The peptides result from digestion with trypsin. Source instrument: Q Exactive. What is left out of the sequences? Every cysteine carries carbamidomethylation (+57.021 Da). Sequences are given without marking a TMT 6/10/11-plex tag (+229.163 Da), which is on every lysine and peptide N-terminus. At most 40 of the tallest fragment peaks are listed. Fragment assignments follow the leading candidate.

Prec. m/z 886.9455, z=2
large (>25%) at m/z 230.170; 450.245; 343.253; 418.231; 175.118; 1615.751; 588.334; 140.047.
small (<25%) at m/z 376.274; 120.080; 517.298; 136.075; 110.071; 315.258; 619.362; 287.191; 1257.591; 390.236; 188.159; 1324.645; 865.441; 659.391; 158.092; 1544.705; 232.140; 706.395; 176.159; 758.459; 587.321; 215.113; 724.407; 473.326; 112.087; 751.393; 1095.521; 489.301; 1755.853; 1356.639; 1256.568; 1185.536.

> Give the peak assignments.
175.118 -> y1 +R; 232.140 -> y2 +G; 450.245 -> y4 +AF; 287.191 -> b1 +G; 418.231 -> b2 +M; 517.298 -> b3 +V; 588.334 -> b4 +A; 751.393 -> b5 +Y; 865.441 -> b6 +N; 1095.521 -> b8 +TE; 158.092 -> y1-NH3; 215.113 -> y2-NH3; 390.236 -> a2; 489.301 -> a3; 112.087 -> imm(R-NH3); 120.080 -> imm(F); 136.075 -> imm(Y); 230.170 -> tag ion

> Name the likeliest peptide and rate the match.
{"GMVAYNTELDAFGR": "high"}

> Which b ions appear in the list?
b1, b2, b3, b4, b5, b6 and b8.

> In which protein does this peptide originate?
Dynein heavy chain 1, axonemal (NEMVEDRAFT_v1g60046, A7S0X9), residues 585 to 598.